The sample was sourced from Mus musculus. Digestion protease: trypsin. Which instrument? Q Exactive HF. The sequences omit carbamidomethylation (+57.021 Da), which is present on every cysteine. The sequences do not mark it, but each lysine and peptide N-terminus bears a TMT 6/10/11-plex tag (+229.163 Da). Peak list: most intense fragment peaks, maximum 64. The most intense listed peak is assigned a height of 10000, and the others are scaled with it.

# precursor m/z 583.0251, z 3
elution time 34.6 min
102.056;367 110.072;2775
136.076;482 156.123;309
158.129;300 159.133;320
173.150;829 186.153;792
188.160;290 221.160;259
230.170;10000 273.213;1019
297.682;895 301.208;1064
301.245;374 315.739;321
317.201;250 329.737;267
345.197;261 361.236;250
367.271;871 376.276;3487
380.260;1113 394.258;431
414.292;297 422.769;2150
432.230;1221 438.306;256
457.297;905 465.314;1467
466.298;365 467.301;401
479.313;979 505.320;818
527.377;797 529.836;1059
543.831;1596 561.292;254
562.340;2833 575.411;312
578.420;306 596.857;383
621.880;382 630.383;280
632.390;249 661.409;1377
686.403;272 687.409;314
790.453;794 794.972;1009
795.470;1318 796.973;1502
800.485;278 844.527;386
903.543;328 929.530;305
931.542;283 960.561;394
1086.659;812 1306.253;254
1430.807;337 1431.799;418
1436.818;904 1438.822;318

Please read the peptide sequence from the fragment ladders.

A neutral mass of 1746.053 Da follows from the precursor at m/z 583.0251 with charge 3+.

Take water plus a proton (19.018) as the start and read the y series from the C-terminus:
y1 376.276: +357.258 = K(+229.16)
y2 505.320: +129.044 = E
y3 562.340: +57.020 = G
y4 661.409: +99.069 = V
y5 790.453: +129.044 = E
y6 903.543: +113.090 = L/I
y7 960.561: +57.018 = G
Whole peptide (MH+) minus the last y ion: 786.50 = a gap of unknown composition

b ions read from the N-terminal end; the starting point is a proton (1.007):
b1 301.208: +300.201 = A with the terminal +229.16
b? 844.527: +543.319 = a gap consistent with K(+229.16) + W
b? 1086.659: +242.132 = a gap consistent with E + L/I

The complement of y 960.561 lies 486.30 from b 301.208: a gap consistent with E + K(+229.16)

Sequence with mass gaps: A[gap 486.30]GLEVGEK. Any L could be I.

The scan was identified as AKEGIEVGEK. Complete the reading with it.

K(+229.16)E accounts for the 486.30 gap (calc. 486.300).
The peptide's calculated mass is 1746.050 Da.

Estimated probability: 99%
Peak labels:
376.276: y1
505.320: y2
562.340: y3
661.409: y4
790.453: y5
903.543: y6
960.561: y7
301.208: b1
329.737: b2(2+)
394.258: b3(2+)
844.527: b4
422.769: b4(2+)
479.313: b5(2+)
1086.659: b6
543.831: b6(2+)
621.880: b8(2+)
686.403: b9(2+)
273.213: a1
102.056: imm E
230.170: intact tag